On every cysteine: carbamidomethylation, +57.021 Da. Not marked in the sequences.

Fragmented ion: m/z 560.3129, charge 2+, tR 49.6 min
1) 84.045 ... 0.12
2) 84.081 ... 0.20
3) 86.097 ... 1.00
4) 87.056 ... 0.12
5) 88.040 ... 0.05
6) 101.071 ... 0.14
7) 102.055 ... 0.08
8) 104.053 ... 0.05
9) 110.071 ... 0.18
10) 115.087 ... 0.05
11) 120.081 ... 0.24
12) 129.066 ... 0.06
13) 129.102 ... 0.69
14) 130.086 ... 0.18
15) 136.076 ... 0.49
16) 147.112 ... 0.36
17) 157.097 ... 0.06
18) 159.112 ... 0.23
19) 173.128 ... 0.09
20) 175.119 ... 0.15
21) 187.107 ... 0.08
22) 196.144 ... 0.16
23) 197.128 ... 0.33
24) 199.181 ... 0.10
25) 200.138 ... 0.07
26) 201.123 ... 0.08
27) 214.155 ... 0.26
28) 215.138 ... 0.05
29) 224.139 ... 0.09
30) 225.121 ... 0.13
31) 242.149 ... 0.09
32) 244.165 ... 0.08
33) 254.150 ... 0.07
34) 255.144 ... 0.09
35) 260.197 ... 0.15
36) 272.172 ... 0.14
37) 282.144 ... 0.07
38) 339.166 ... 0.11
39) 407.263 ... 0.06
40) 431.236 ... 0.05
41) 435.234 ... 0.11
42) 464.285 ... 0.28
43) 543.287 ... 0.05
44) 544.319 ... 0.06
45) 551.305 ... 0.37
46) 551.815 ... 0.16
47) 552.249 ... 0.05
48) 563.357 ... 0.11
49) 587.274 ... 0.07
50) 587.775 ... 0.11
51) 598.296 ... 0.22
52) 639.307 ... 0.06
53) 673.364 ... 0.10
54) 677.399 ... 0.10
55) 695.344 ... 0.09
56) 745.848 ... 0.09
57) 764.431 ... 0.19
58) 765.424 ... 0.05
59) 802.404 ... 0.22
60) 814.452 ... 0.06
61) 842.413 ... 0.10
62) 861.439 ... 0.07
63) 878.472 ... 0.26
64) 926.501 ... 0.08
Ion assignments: 147.112 [y1], 260.197 [y2], 407.263 [y3], 464.285 [y4], 563.357 [y5], 677.399 [y6], 764.431 [y7], 878.472 [y8], 242.149 [b2], 129.102 [y1-H2O], 130.086 [y1-NH3], 861.439 [y8-NH3], 224.139 [b2-H2O], 225.121 [b2-NH3], 339.166 [b3-NH3], 639.307 [b6-NH3], 695.344 [b7-H2O], 842.413 [b8-H2O], 101.071 [a1], 214.155 [a2], 551.305 [prec-H2O(2+)], 157.097 [internal-VG], 84.045 [immonium Q-NH3], 84.081 [immonium K-NH3], 86.097 [immonium L/I], 87.056 [immonium N], 120.081 [immonium F]
Best hit: QLNSNVGFLK, near certain, 99%
Modifications: none; Theoretical neutral mass: 1118.6084 Da; Bonds covered: 8 of 9; Source protein: Fatty acid synthase (100121447, A0A7M7GC03); Location: 2277-2286; Neutral mass: 1118.611 Da

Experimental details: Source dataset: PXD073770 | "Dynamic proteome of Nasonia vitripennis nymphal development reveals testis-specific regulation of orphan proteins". The sample is from Nasonia vitripennis. Digest: trypsin. For these measurements the instrument was Q Exactive HF.